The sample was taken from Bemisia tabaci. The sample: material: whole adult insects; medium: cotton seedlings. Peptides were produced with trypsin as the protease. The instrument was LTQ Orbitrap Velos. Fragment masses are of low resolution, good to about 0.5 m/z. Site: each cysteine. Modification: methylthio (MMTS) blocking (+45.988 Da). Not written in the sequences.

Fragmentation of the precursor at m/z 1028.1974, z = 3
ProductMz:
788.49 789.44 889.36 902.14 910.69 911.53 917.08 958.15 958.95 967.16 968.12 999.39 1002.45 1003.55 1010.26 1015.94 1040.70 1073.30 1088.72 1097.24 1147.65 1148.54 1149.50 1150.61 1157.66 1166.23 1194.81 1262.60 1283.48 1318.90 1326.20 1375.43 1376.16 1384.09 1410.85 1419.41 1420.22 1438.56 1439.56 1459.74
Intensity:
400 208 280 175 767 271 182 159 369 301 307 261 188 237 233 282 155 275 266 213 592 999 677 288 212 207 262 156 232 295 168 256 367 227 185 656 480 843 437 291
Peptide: DAVYIASLETLDN[Deamidated]GKPYSAALTGDVALSVK
Posterior probability: 45%
Not ruled out: DAVYIASLETLDNGKPYSAALTGDVALSVK with an M+1 precursor [10%]
Deamidation and a 13C precursor both add about 1 Da.
Ion assignments (first sequence): 1148.54 = b22(2+) or a11, 1419.41 = b28(2+), 788.49 = y8, 1376.16 = b27(2+), 1318.90 = b26(2+), 1459.74 = b29-H2O(2+), 889.36 = y9, 1073.30 = y11, 1010.26 = y20(2+), 1283.48 = b25(2+), 789.44 = y8 M+1, 1002.45 = y10